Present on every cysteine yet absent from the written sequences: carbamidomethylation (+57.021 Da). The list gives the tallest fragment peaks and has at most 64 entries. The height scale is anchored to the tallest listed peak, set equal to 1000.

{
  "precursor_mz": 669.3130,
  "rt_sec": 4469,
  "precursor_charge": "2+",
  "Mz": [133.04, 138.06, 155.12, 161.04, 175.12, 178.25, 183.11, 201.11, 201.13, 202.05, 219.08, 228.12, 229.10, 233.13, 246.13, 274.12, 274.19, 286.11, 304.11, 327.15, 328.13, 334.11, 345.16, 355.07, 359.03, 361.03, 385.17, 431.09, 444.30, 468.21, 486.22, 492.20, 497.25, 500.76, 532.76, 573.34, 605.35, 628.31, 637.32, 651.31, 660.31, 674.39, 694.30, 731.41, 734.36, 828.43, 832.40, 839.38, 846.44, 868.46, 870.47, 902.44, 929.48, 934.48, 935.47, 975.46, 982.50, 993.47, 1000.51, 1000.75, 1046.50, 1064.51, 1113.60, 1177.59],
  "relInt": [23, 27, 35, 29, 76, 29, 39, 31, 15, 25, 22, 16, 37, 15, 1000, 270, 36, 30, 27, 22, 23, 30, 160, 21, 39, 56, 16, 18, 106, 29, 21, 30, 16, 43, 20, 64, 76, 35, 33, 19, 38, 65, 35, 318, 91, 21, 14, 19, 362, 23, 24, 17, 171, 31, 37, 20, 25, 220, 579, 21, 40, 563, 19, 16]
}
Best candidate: CIAM(ox)DGTEGLVR
Estimated probability: 99%
PTMs: oxidation on M4
Monoisotopic mass: 1336.6115 Da
Mass error: -0.1 ppm
Cleavages seen: 10 of 11
From protein: ATP synthase subunit beta, mitochondrial (atp-2, P46561)
Protein positions: 119-130
Protein's organism: Caenorhabditis elegans
Neutral mass: 1336.611 Da
Annotated peaks: 246.13 [a2]; 1000.51 [y10-CH4SO]; 1064.51 [y10]; 846.44 [y8]; 731.41 [y7]; 274.12 [b2]; 993.47 [y9]; 929.48 [y9-CH4SO]; 345.16 [b3]; 444.30 [y4]; 175.12 [y1]; 674.39 [y6]; 573.34 [y5]; 500.76 [y10-CH4SO++]; 1046.50 [y10-H2O]; 660.31 [parent-H2O++]; 274.19 [y2]; 637.32 [parent-CH4SO++]; 334.11 [internal AM(ox)D]; 492.20 [b4]; 133.04 [a1]; 327.15 [b3-H2O]; 219.08 [internal AM(ox)]; 828.43 [y8-H2O]; 975.46 [y9-H2O]; 532.76 [y10++]; 1113.60 [y11-CH4SO]; 1177.59 [y11]

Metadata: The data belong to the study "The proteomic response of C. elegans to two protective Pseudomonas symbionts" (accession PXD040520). The sample is from Caenorhabditis elegans. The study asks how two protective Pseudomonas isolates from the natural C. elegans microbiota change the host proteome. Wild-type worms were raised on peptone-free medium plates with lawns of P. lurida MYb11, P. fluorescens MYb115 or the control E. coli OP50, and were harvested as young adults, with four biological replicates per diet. Protease for the digest: trypsin. Fragmentation was carried out by HCD, with Orbitrap Fusion Lumos as the instrument.